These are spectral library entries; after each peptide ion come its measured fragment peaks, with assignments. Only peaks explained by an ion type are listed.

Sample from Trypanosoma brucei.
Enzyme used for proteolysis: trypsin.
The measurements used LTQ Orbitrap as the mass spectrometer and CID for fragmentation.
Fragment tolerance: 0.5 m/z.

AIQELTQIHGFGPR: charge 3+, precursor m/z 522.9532
185.1 10 b2
313.2 6 b3
392.3 11 y7++
442.3 5 b4
455.9 88 y8++ or y12-H2O+++
461.7 100 y12+++
506.8 34 y9++
555.1 8 b5 or y10-NH3++
563.4 11 y10++
627.8 45 y11++
656.4 6 b6
691.9 62 y12++
784.4 4 b7
897.6 6 b8
Estimated confidence: 99%